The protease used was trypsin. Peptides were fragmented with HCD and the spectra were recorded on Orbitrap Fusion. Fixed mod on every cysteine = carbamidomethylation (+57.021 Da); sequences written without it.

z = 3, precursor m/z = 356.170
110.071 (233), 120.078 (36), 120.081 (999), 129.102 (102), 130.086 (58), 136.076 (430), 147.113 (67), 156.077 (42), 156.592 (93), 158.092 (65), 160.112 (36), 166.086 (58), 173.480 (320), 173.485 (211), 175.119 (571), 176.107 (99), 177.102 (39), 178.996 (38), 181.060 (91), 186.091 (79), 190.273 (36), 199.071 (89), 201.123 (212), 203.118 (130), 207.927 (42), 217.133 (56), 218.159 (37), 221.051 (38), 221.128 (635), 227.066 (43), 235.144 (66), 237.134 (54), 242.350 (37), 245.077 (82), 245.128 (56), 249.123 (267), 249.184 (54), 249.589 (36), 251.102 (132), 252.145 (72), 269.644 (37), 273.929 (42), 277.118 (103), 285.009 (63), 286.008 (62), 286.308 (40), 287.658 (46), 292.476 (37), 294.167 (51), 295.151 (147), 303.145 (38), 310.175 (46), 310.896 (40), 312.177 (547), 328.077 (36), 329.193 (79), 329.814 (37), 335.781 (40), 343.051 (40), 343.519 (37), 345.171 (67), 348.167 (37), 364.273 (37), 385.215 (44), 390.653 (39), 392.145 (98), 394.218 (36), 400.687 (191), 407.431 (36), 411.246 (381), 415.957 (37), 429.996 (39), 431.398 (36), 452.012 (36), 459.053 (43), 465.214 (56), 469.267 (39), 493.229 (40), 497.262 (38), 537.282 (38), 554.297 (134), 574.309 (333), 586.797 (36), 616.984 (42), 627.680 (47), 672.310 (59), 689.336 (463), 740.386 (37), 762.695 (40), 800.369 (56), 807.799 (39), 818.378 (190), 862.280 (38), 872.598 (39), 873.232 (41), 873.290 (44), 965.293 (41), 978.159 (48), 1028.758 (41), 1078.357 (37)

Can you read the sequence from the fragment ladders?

Since the precursor at m/z 356.170 has charge 3+, its neutral mass is 1065.488 Da.

y ions read from the C-terminal end; the starting point is water plus a proton (19.018):
y1 175.119: +156.101 = R
y2 312.177: +137.058 = H
y3 411.246: +99.069 = V
y4 574.309: +163.063 = Y
y5 689.336: +115.027 = D
y6 818.378: +129.042 = E
From the last y ion to the whole peptide (MH+): 248.12 = a gap that fits F + T (order open)

From these steps alone: [gap 248.12]EDYVHR.

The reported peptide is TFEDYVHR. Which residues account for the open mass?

248.12 Da is TF, whose residues add up to 248.116.
Its calculated mass is 1065.488 Da, and the precursor gives 1065.488.

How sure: very strong
Fragment annotation:
immonium F: 120.081
a(2): 221.128
y(1): 175.119
y(2): 312.177
y(5): 689.336
immonium Y: 136.076
y(3): 411.246
y(4): 574.309
b(2): 249.123
immonium H: 110.071
y(6)-H2O++: 400.687
y(6): 818.378
y(2)-NH3: 295.151
int. FE: 277.118
int. FED: 392.145
y(2)++: 156.592
int. ED: 245.077
y(5)++: 345.171
y(1)-NH3: 158.092
y(5)-NH3: 672.310
y(6)-H2O: 800.369
int. VH: 237.134
y(2)-H2O: 294.167
y(4)++: 287.658
int. ED-H2O: 227.066
y(3)-NH3: 394.218